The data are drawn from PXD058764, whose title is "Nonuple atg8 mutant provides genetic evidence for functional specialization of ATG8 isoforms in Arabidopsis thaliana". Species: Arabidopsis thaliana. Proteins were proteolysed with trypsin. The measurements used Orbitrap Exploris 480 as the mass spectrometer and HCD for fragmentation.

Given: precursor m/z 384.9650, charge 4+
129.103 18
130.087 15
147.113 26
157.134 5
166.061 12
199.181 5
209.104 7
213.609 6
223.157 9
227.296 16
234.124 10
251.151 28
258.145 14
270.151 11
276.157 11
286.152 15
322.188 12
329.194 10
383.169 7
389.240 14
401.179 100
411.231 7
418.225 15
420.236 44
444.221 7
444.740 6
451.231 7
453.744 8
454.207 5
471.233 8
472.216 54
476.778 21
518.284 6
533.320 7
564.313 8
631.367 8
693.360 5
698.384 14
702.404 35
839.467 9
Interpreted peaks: 401.179 b3, 472.216 b4, 420.236 y7++, 702.404 y6, 251.151 int. LH, 147.113 y1, 476.778 y8++, 129.103 y1-H2O, 286.152 b2, 418.225 b7++, 130.087 y1-NH3, 258.145 y2-H2O, 698.384 b6, 389.240 y3, 322.188 int. LHA, 276.157 y2, 223.157 int. LH-CO, 839.467 y7, 631.367 y5, 453.744 b8++, 411.231 y7-H2O++, 533.320 y9++, 451.231 int. HALE, 209.104 int. HA, 383.169 b3-H2O, 444.221 a4, 518.284 y4, 444.740 b8-H2O++, 454.207 b4-H2O
Leading candidate: REDAILHALELEK
Conf.: 99%
Also possible: none found
Mods: none | Elemental formula: C67H113N19O22 | Precursor mass error: +0.1 ppm | Matched intensity: 84% | Bonds covered: 11 of 12 | Residues whose order the peaks leave open: R1-E2